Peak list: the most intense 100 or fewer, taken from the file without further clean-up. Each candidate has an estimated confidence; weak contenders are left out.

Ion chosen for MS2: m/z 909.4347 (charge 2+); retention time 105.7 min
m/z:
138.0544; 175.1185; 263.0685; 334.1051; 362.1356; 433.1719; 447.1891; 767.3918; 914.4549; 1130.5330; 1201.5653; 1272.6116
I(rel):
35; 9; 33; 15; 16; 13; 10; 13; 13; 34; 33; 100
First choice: IAM(+15.99)DVAASEFYNIETK
Probability correct: 90%
Monoisotopic mass: 1816.8553 Da; Mass error: -0.3 ppm; Share of listed intensity explained: 86%; Protein: Enolase (ENO, A0A509AQ68); Residues: 250-265; Organism: Plasmodium berghei; Order taken from the database: I1-D4, S8-E9, Y11-K16
Peak annotations:
1272.6116: y11
1130.5330: y9
1201.5653: y10
263.0685: int(M(+15.99)D)
362.1356: int(M(+15.99)DV)
334.1051: int(AM(+15.99)D)
914.4549: y7
767.3918: y6
433.1719: int(AM(+15.99)DV)
447.1891: b4

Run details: Digest: trypsin. Tandem mass spectra were obtained on Q Exactive Plus.